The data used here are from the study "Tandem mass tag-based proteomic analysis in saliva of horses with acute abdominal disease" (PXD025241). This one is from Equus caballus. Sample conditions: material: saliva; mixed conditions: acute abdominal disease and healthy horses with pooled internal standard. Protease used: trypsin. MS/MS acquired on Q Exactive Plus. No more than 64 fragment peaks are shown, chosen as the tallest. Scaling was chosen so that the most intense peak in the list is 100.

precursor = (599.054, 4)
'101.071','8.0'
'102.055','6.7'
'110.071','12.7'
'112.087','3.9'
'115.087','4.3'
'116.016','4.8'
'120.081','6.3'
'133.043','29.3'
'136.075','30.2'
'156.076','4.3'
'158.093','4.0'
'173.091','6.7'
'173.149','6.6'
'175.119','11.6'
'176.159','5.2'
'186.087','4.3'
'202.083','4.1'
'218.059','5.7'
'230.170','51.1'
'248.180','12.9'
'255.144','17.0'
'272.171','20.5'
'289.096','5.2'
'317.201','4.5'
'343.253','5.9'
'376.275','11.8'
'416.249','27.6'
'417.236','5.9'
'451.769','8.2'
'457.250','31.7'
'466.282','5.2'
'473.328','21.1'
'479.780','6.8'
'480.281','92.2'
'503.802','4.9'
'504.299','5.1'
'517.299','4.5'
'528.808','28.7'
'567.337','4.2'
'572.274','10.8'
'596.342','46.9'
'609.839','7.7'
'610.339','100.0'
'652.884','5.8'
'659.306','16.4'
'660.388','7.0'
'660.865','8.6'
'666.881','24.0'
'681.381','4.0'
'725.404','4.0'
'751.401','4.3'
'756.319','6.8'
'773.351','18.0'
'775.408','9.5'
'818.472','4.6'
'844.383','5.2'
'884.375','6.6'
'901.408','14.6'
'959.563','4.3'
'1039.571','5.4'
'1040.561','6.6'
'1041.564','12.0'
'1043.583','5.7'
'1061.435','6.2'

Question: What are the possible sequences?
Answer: (+229.16)-K(+229.16)EDAGPYLC(+57.02)GANSDGQPR
Posterior probability: 0.99

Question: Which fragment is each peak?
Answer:
mz,ion
175.119,y1
272.171,y2
457.250,y4
572.274,y5
659.306,y6
773.351,y7
844.383,y8
901.408,y9
1061.435,y10
416.249,b3++
451.769,b4++
959.563,b5
480.281,b5++
528.808,b6++
610.339,b7++
666.881,b8++
775.408,b10++
158.093,y1-NH3
255.144,y2-NH3
756.319,y7-NH3
884.375,y9-NH3
1039.571,b6-NH3
186.087,AN internal
202.083,NS internal
218.059,C(+57.02)G internal
289.096,C(+57.02)GA internal
101.071,imm Q
102.055,imm E
112.087,imm R-NH3
133.043,imm C(cam)
136.075,imm Y
230.170,intact tag

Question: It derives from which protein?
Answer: Polymeric immunoglobulin receptor (PIGR, A0A9L0T780), residues 416 to 433.

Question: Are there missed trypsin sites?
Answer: 1, after K1.